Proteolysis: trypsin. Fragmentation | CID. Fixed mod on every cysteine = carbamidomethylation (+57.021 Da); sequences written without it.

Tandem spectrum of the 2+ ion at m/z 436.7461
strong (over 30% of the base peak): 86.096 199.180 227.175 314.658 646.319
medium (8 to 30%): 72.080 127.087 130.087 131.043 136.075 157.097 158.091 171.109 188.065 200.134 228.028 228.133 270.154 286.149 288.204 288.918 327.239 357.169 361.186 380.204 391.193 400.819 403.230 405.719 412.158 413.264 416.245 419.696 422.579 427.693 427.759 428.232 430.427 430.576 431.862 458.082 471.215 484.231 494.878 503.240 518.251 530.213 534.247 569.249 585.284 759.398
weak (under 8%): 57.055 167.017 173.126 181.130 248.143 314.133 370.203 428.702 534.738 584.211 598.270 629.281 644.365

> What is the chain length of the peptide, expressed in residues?
7 residues in total.

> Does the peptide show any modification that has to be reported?
No, nothing to report.

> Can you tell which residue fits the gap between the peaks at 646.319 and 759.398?
Taking the difference yields 113.079, in agreement with leucine or isoleucine (L/I), residue mass 113.084.

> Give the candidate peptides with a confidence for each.
#1 LLQDDLR | 99%

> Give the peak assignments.
immonium L/I: 86.096
y1-NH3: 158.091
a2: 199.180
b2: 227.175
y2: 288.204
y5-H2O(2+): 314.658
a3: 327.239
y6(2+): 380.204
y3: 403.230
p-NH3(2+): 428.232
y4: 518.251
b5: 585.284
y5-NH3: 629.281
y5: 646.319
y6: 759.398

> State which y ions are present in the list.
y2, y3, y4, y5 and y6.